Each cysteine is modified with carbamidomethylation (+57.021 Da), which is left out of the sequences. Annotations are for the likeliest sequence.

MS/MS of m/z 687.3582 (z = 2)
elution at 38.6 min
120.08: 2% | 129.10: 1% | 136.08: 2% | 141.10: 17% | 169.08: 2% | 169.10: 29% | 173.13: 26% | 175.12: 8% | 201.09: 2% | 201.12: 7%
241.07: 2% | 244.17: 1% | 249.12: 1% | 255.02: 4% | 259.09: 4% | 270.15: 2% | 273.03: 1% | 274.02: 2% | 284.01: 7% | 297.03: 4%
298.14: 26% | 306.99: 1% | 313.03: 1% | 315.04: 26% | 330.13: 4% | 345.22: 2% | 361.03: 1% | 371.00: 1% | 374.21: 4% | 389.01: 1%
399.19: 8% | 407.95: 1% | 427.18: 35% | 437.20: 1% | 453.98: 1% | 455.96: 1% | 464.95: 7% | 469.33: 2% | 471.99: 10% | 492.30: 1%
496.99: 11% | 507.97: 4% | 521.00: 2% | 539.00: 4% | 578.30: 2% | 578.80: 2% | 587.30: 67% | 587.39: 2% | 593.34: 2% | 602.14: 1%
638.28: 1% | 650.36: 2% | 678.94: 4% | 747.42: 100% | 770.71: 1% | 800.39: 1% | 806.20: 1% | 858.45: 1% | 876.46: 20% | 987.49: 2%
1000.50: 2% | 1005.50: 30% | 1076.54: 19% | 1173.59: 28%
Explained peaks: 175.12 [y1], 345.22 [y3], 492.30 [y4], 593.34 [y5], 747.42 [y7], 374.21 [y7++], 876.46 [y8], 1005.50 [y9], 1076.54 [y10], 1173.59 [y11], 587.30 [y11++], 201.12 [b2], 858.45 [y8-H2O], 987.49 [y9-H2O], 578.30 [y11-H2O++], 173.13 [a2], 141.10 [internal PA-CO], 169.10 [internal PA], 201.09 [internal AE], 249.12 [internal TF], 259.09 [internal EE], 298.14 [internal PAE], 330.13 [internal AEE], 427.18 [internal PAEE], 120.08 [imm. F], 578.80 [y11-H2O++ M+1]
Call: TVPAEEPGTFAVR (confidence 99%)
Elemental formula: C61H96N16O20
Error: +2.3 ppm
Bonds covered: 9 of 12
Measured neutral mass: 1372.702 Da
Order not shown by the fragments: T1-V2, P7-G8, A11-V12

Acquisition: The origin of the sample is Homo sapiens. These are HCD spectra.